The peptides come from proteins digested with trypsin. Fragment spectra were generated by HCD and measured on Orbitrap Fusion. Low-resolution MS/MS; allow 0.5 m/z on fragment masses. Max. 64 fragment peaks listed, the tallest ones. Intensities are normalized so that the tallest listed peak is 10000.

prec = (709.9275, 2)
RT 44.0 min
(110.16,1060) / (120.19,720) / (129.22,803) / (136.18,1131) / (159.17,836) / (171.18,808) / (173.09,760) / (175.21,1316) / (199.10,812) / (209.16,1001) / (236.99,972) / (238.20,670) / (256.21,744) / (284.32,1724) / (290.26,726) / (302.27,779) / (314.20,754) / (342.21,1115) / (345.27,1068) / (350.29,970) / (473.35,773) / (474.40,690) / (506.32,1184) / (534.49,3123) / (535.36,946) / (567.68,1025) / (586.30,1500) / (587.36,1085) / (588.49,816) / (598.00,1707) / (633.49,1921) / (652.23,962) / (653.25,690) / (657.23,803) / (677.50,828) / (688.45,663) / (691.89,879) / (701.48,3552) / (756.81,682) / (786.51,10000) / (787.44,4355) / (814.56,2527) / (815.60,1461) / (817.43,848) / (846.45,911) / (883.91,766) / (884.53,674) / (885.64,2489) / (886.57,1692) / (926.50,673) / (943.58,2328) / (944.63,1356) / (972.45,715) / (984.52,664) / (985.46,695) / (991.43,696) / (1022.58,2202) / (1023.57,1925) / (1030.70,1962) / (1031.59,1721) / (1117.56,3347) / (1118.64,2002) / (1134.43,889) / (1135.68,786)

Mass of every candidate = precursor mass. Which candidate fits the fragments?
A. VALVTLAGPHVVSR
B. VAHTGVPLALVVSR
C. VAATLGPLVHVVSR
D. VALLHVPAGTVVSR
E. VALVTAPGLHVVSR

It's D: VALLHVPAGTVVSR. Ion types: b and y; matched: 4 for A, 4 for B, 2 for C, 10 for D and 5 for E.

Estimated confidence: almost certain, 99%
What each peak is:
786.51	y8
787.44	y8 iso1
534.49	b5
885.64	y9
1022.58	y10
1030.70	a11
633.49	b6
284.32	b3
886.57	y9 iso1
175.21	y1
345.27	y7^2+
110.16	imm. H
535.36	b5 iso1
171.18	b2
256.21	a3